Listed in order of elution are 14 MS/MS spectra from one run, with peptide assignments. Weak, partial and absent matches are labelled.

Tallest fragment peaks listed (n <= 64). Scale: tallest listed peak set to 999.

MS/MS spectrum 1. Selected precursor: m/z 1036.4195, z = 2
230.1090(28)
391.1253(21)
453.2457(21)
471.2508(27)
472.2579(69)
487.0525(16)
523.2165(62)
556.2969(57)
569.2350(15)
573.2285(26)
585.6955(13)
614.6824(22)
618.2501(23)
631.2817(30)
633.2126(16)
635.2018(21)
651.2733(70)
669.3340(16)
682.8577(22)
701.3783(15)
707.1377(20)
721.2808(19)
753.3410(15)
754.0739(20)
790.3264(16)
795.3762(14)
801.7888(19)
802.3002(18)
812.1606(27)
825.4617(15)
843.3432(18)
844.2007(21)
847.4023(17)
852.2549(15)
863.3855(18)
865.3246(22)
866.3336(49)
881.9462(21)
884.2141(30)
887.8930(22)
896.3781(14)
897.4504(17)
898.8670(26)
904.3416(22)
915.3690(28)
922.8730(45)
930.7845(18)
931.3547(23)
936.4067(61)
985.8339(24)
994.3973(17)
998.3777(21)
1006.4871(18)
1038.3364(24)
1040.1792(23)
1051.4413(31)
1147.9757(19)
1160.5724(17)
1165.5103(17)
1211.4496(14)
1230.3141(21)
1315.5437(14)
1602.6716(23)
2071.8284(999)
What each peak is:
- y4, 523.2165
- y5 +Q, 651.2733
- y8 +GEV, 936.4067
- y9 +D, 1051.4413
- y10 +C[Carbamidomethyl], 1211.4496
- y12(2+) +ET, 721.2808
- y14(2+) +QC[Carbamidomethyl], 865.3246
- b3 +SAA, 230.1090
- b5 +LQ, 471.2508
- b6 +C[Carbamidomethyl], 631.2817
- b5-18, 453.2457
- p, 2071.8284
Assignment: SAALQC[Carbamidomethyl]ETC[Carbamidomethyl]DGEVQTC[Carbamidomethyl]DK
Confidence: near certain, 99%
Lower-ranked matches: -
Mods: carbamidomethylation on C6, carbamidomethylation on C9 and carbamidomethylation on C16
Formula: C79H130N24O35S3
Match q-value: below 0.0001

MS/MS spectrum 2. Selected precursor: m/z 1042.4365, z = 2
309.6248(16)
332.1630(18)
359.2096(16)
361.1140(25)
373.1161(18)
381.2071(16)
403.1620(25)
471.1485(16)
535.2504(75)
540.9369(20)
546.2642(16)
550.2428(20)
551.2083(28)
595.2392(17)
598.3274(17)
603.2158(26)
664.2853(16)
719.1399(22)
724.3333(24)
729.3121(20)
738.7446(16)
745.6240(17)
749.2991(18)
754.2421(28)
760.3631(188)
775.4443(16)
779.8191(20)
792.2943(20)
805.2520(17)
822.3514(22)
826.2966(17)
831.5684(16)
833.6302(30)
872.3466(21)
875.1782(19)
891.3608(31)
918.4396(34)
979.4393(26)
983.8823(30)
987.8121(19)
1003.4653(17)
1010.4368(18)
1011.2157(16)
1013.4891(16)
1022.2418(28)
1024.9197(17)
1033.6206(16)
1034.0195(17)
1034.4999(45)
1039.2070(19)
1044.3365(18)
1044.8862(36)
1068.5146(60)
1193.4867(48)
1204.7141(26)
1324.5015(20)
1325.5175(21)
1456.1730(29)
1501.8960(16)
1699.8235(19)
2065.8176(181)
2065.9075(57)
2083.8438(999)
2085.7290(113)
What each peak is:
- y4, 535.2504
- y6 +PQ, 760.3631
- y8 +GT, 918.4396
- y10 +C[Carbamidomethyl]D, 1193.4867
- b3 +C[Carbamidomethyl]IE, 403.1620
- b6 +M[Oxidation]NQ, 792.2943
- b7 +V, 891.3608
- b11, 1324.5015
- p, 2083.8438
Assignment: C[Carbamidomethyl]IEM[Oxidation]NQVC[Carbamidomethyl]DGTPQC[Carbamidomethyl]LDK
Confidence: very likely, 90%
Lower-ranked matches: -
Mods: carbamidomethylation on C1, oxidation on M4, carbamidomethylation on C8 and carbamidomethylation on C14
Formula: C81H134N24O32S4
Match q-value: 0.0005

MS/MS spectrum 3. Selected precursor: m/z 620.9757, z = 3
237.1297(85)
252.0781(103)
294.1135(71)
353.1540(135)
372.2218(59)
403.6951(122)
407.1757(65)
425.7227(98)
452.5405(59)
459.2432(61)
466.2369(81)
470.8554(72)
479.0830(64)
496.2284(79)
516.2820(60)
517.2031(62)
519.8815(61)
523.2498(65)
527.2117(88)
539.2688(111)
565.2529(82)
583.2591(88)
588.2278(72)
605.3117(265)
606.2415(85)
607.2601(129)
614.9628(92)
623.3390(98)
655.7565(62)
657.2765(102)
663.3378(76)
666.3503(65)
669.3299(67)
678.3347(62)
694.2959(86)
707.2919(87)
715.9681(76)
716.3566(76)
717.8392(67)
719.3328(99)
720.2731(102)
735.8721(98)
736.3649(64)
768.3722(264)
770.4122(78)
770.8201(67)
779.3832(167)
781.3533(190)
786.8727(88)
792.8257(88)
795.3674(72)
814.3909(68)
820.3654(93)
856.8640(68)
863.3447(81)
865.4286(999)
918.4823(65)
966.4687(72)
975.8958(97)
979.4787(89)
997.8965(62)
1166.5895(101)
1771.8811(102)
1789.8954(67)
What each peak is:
- y5, 605.3117
- y6 +Y, 768.3722
- y7 +P, 865.4286
- y8 +T, 966.4687
- y10 +SL, 1166.5895
- y12(2+) +HQ, 716.3566
- y15 +QMV, 1789.8954
- y15-18, 1771.8811
- p-18(3+), 614.9628
- internal HQS, 353.1540
- internal HQSL, 466.2369
- internal QMVH, 496.2284
- internal PYTED, 606.2415
Assignment: AQMVHQSLTPYTEDLK
Confidence: very likely, 90%
Lower-ranked matches: -
Mods: none
Formula: C81H129N21O27S
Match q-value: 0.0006

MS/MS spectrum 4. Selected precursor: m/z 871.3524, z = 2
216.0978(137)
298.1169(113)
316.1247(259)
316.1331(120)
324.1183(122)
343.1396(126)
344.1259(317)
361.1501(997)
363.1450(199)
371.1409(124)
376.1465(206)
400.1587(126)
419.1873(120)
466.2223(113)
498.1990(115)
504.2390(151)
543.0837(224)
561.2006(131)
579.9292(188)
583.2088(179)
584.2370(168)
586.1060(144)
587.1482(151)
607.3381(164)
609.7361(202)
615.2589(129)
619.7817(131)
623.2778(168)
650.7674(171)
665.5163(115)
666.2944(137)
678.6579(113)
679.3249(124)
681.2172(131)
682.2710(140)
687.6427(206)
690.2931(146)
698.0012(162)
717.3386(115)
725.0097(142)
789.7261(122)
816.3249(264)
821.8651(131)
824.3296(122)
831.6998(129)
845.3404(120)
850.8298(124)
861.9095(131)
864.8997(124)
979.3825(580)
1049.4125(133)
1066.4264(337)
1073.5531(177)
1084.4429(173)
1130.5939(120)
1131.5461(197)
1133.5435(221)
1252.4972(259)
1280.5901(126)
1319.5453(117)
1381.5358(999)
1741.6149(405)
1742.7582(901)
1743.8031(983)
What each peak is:
- y3 +PNM, 361.1501
- b5, 615.2589
- b7 +NS, 816.3249
- b8 +Y, 979.3825
- b9 +S, 1066.4264
- b10 +W, 1252.4972
- b11 +E, 1381.5358
- y3-18, 343.1396
- y3-17, 344.1259
- b7-17(2+), 400.1587
- b9-17, 1049.4125
- b11-18(2+), 682.2710
Assignment: HM[Oxidation]TQTNSYSWEPNM
Confidence: very likely, 90%
Lower-ranked matches: -
Mods: oxidation on M2
Formula: C73H104N20O26S2
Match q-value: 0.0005

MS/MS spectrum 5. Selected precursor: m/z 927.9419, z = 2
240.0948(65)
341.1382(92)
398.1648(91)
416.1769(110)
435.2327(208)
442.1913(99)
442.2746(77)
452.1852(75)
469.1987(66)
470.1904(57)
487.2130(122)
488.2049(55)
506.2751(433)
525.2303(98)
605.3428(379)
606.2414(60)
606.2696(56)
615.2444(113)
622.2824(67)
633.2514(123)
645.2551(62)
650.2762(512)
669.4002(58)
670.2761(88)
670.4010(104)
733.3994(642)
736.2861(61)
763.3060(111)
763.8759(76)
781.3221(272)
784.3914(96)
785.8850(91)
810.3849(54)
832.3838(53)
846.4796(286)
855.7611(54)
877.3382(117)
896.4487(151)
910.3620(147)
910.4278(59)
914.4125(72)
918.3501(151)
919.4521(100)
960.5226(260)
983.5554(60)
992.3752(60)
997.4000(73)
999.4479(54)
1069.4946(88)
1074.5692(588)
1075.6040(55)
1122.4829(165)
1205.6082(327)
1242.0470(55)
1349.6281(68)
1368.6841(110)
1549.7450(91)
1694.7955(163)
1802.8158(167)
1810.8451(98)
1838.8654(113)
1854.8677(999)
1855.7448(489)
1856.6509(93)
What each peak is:
- y3 +M[Oxidation]LR, 435.2327
- y4 +A, 506.2751
- y5 +V, 605.3428
- y6 +Q, 733.3994
- y7 +I, 846.4796
- y8 +N, 960.5226
- y9 +N, 1074.5692
- y10 +M, 1205.6082
- y11 +Y, 1368.6841
- y13(2+) +QA, 784.3914
- b4, 416.1769
- b5 +A, 487.2130
- b6 +Y, 650.2762
- b7 +M, 781.3221
- b10 +NNI, 1122.4829
- b12 +QV, 1349.6281
- y4-64, 442.2746
- y6-64, 669.4002
- b4-18, 398.1648
- b5-18, 469.1987
- b5-17, 470.1904
- b6-17, 633.2514
- b7-18, 763.3060
- b8-18, 877.3382
- b9-17, 992.3752
- a6, 622.2824
- p, 1854.8677
Assignment: GTEQAYMNNIQVAM[Oxidation]LR
Confidence: near certain, 99%
Lower-ranked matches: -
Mods: oxidation on M14
Formula: C77H127N23O26S2
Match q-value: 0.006

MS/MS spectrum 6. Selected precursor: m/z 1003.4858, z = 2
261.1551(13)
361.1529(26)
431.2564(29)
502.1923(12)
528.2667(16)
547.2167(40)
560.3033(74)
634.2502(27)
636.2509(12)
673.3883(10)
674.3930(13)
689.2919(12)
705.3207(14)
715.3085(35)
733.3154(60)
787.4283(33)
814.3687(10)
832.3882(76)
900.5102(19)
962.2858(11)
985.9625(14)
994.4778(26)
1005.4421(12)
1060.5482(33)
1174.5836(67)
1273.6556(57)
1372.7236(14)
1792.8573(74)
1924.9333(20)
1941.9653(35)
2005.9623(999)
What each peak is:
- y2 +NK, 261.1551
- y4 +GI, 431.2564
- y5 +E, 560.3033
- y6 +L, 673.3883
- y7 +N, 787.4283
- y8 +L, 900.5102
- y9 +C[Carbamidomethyl], 1060.5482
- y10 +N, 1174.5836
- y11 +V, 1273.6556
- y12 +V, 1372.7236
- y16, 1792.8573
- b4, 361.1529
- b6 +GE, 547.2167
- b7 +S, 634.2502
- b8 +V, 733.3154
- b9 +V, 832.3882
- b8-18, 715.3085
- b9-18, 814.3687
- a8, 705.3207
- p-18(2+), 994.4778
- p, 2005.9623
Assignment: GGVM[Oxidation]GESVVNC[Carbamidomethyl]LNLEGINK
Confidence: near certain, 99%
Lower-ranked matches: -
Mods: oxidation on M4 and carbamidomethylation on C11
Formula: C82H140N24O30S2
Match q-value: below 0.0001

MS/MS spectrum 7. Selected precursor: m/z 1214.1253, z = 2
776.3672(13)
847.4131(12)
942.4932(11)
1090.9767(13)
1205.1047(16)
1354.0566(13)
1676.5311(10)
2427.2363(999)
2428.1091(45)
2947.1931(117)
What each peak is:
- p-18(2+), 1205.1047
- p, 2427.2363
Assignment: YNFVTPLTSMVVTKPEDETKK
Confidence: toss-up, 60%
Lower-ranked matches: -

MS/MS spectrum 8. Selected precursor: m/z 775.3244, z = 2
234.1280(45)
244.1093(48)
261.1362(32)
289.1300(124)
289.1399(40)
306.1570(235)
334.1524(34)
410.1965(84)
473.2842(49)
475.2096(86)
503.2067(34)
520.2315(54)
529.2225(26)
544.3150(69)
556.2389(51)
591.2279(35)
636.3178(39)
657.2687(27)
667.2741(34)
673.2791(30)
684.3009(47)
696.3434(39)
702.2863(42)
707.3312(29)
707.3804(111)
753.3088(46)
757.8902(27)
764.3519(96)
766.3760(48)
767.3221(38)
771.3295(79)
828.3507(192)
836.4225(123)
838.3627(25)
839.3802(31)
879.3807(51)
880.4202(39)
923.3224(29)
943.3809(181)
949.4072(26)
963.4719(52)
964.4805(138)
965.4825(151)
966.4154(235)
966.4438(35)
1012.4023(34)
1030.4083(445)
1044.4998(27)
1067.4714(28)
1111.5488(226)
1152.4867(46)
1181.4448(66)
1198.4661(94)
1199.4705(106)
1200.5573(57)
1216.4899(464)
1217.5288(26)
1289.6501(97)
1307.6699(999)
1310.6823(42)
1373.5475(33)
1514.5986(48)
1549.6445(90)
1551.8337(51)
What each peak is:
- y4, 556.2389
- y5 +Q, 684.3009
- y6 +S, 771.3295
- y7 +G, 828.3507
- y8 +D, 943.3809
- y9 +S, 1030.4083
- y10 +W, 1216.4899
- b2 +WF, 334.1524
- b3 +W, 520.2315
- y5-17, 667.2741
- y6-64, 707.3312
- y7-64, 764.3519
- y8-64, 879.3807
- y9-64, 966.4154
- y9-18, 1012.4023
- y10-64, 1152.4867
- y10-18, 1198.4661
- y10-17, 1199.4705
- y11-18(2+), 673.2791
- a2, 306.1570
Assignment: WFWSDGSQM[Oxidation]DFK
Confidence: near certain, 99%
Lower-ranked matches: -
Mods: oxidation on M9
Formula: C72H92N16O21S
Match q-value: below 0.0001
Probable co-eluting peptide: LEPVFQEYAALNR, 2+, precursor 775.40. Ions: y5 544.3150, y6 707.3804, y7 836.4225, y8 964.4805, y9 1111.5488, y11 1307.6699

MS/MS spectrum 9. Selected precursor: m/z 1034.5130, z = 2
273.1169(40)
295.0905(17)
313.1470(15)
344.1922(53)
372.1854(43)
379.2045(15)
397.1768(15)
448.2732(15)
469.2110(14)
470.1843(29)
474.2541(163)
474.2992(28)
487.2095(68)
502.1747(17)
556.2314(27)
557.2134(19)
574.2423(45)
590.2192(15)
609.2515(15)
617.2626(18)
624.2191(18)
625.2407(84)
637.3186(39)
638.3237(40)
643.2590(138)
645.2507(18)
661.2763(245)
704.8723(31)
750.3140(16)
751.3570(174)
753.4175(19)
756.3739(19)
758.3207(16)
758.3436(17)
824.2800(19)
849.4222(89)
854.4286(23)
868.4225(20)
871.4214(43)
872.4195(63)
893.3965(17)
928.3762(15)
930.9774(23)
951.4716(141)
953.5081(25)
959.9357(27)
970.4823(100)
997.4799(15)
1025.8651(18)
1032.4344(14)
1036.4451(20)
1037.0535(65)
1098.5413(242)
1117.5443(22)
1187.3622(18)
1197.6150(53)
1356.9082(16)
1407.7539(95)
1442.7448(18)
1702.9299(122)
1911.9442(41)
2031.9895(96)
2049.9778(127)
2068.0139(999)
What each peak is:
- y4, 474.2541
- y5 +Y, 637.3186
- y6 +N, 751.3570
- y8 +TV, 951.4716
- y9 +F, 1098.5413
- y10 +V, 1197.6150
- y12 +PL, 1407.7539
- b3 +SAN, 273.1169
- b4 +V, 372.1854
- b5 +D, 487.2095
- b6 +S, 574.2423
- b7 +S, 661.2763
- b8 +P, 758.3207
- b9 +L, 871.4214
- b10 +V, 970.4823
- b11 +F, 1117.5443
- b5-17, 470.1843
- b6-18, 556.2314
- b6-17, 557.2134
- b7-18, 643.2590
- a4, 344.1922
- p, 2068.0139
Assignment: SANVDSSPLVFTVNYPTEK
Confidence: near certain, 99%
Lower-ranked matches: -
Mods: none
Formula: C92H142N22O32
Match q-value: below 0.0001

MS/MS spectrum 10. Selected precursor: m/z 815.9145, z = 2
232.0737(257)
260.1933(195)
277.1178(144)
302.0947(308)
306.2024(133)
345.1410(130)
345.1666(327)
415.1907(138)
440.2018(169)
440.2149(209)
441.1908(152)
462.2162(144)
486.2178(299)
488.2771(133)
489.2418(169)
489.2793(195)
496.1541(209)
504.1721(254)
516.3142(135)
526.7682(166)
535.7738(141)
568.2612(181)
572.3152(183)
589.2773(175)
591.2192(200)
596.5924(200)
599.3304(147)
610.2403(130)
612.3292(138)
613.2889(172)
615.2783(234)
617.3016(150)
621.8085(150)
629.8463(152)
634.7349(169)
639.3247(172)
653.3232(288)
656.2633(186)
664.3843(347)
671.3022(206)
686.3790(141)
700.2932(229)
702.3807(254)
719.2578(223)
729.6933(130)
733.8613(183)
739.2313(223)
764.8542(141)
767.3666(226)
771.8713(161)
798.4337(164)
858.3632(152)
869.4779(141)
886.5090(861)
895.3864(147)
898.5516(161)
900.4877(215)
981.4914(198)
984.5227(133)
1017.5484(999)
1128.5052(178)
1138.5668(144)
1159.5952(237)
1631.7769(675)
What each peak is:
- y6, 702.3807
- y8 +AL, 886.5090
- y9 +M, 1017.5484
- y11(2+) +LQ, 629.8463
- b3 +ADD, 302.0947
- b5 +AL, 486.2178
- y7-17, 798.4337
- y8-17, 869.4779
- y14-17(2+), 771.8713
Assignment: ADDALQMALTQINAR
Confidence: very likely, 90%
Lower-ranked matches: -
Mods: none
Formula: C67H115N21O24S
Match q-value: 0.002

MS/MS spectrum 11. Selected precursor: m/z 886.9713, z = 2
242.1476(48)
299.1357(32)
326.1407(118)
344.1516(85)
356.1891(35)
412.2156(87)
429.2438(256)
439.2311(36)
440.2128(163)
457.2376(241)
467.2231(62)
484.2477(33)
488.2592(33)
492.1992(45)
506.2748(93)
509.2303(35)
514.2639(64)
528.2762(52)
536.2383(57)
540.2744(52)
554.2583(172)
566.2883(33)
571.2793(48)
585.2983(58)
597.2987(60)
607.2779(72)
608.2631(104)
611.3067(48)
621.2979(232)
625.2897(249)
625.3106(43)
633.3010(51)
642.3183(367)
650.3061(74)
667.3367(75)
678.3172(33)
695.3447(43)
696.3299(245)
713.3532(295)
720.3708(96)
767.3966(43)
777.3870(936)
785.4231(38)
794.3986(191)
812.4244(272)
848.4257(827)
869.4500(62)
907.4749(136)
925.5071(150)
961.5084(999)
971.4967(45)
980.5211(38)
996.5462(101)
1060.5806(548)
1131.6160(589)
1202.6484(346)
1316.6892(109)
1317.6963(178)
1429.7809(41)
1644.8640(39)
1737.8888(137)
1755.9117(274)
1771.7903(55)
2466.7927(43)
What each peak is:
- y4, 506.2748
- y5 +D, 621.2979
- y6 +V, 720.3708
- y7 +G, 777.3870
- y8 +A, 848.4257
- y9 +L, 961.5084
- y10 +V, 1060.5806
- y11 +A, 1131.6160
- y12 +A, 1202.6484
- y13 +N, 1316.6892
- y14 +I, 1429.7809
- y16 +TN, 1644.8640
- b4, 344.1516
- b5 +I, 457.2376
- b6 +N, 571.2793
- b7 +A, 642.3183
- b8 +A, 713.3532
- b9 +V, 812.4244
- b10 +L, 925.5071
- b11 +A, 996.5462
- y4-18, 488.2592
- b4-18, 326.1407
- b5-18, 439.2311
- b5-17, 440.2128
- b6-17, 554.2583
- b7-17, 625.2897
- b8-18, 695.3447
- b8-17, 696.3299
- a5, 429.2438
- internal AAV, 242.1476
- internal NAAV, 356.1891
Assignment: GATNINAAVLAGVDMISR
Confidence: near certain, 99%
Lower-ranked matches: -
Mods: none
Formula: C74H129N23O25S
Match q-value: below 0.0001

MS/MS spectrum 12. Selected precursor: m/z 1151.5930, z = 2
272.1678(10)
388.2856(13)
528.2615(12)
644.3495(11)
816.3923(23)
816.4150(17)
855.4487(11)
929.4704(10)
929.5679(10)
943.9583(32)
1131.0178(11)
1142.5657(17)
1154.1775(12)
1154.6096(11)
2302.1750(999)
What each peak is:
- y2 +PR, 272.1678
- y7, 816.3923
- y8 +L, 929.4704
Assignment: LPVMVQYADDLKLPANFDPR
Confidence: toss-up, 60%
Lower-ranked matches: -

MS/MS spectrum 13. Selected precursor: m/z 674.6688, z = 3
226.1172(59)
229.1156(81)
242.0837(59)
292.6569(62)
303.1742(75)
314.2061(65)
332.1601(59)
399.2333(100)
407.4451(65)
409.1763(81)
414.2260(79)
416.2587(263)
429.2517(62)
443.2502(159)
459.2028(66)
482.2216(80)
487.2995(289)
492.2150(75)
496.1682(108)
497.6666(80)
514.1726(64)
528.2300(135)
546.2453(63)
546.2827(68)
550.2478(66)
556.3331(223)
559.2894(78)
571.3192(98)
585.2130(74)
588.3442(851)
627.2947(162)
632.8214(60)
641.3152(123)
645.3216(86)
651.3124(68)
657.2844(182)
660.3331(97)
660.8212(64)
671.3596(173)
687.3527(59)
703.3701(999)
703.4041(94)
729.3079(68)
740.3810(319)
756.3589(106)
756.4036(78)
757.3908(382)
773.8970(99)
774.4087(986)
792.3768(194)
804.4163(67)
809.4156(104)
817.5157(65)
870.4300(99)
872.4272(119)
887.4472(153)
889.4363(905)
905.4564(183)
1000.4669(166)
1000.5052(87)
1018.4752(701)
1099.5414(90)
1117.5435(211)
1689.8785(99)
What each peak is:
- y2 +QR, 303.1742
- y3 +I, 416.2587
- y4 +A, 487.2995
- y5 +T, 588.3442
- y6 +D, 703.3701
- y7 +A, 774.4087
- y8 +D, 889.4363
- y9 +E, 1018.4752
- y10 +V, 1117.5435
- b3 +LVT, 314.2061
- b4 +E, 443.2502
- b5 +L, 556.3331
- b6 +D, 671.3596
- b8 +SF, 905.4564
- y3-17, 399.2333
- y5-17, 571.3192
- y7-18, 756.4036
- y7-17, 757.3908
- y9-18, 1000.4669
- y10-18, 1099.5414
- b7-18, 740.3810
- b8-18, 887.4472
- internal LD, 229.1156
Assignment: LVTELDSFVEDADTAIQR
Confidence: near certain, 99%
Lower-ranked matches: -
Mods: none
Formula: C87H140N22O33
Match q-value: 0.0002

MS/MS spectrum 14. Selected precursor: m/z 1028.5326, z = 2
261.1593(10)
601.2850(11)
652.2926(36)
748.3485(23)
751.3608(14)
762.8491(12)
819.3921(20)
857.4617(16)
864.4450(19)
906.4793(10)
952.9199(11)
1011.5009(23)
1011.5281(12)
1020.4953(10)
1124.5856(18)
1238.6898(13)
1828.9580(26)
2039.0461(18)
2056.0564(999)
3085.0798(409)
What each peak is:
- y2 +NK, 261.1593
- y5 +FDE, 652.2926
- y6 +V, 751.3608
- y7 +L, 864.4450
- y8 +F, 1011.5281
- y9 +L, 1124.5856
- b5, 601.2850
- b6 +F, 748.3485
- b7 +A, 819.3921
- p, 2056.0564
Assignment: DIDKEFALLFLVFDENK
Confidence: very likely, 90%
Lower-ranked matches: -
Mods: none
Formula: C97H146N20O29
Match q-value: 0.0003

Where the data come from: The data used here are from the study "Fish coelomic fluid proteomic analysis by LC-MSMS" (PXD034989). Peptides were generated by digestion with trypsin. The peptides were measured on timsTOF Pro.